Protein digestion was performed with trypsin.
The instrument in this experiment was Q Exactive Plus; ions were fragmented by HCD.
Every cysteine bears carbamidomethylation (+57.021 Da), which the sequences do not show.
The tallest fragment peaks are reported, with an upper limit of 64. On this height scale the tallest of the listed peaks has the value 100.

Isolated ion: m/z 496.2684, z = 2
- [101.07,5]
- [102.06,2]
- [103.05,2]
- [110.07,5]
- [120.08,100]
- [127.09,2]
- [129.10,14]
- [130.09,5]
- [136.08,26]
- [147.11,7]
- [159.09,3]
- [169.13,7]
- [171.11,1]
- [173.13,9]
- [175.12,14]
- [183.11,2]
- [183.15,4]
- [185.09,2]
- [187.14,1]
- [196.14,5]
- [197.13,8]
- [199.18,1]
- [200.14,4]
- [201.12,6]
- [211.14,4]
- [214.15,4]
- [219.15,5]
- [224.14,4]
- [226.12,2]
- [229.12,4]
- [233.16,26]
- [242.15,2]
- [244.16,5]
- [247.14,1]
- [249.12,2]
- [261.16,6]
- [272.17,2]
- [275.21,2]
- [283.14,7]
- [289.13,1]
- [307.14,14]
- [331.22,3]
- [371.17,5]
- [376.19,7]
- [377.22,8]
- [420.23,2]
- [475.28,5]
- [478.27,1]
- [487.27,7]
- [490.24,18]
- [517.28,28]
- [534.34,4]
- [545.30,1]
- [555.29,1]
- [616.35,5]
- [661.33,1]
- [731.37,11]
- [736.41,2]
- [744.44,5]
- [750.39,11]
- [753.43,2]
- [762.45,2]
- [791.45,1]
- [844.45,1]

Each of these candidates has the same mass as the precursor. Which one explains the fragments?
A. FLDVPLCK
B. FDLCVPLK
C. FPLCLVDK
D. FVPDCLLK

A
b and y ions with a match: 9 for A, 4 for B, 2 for C and 3 for D.

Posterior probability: 99%
Explained peaks:
120.08 → F immonium
129.10 → y1-H2O
130.09 → y1-NH3
147.11 → y1
169.13 → int(VP-CO)
183.15 → int(PL-CO)
197.13 → int(VP)
201.12 → int(LD-CO)
211.14 → int(PL)
229.12 → int(LD)
233.16 → a2
261.16 → b2
289.13 → y2-H2O
307.14 → y2
371.17 → int(PLC)
376.19 → b3
420.23 → y3
487.27 → prec-H2O²⁺
517.28 → y4
616.35 → y5
731.37 → y6
844.45 → y7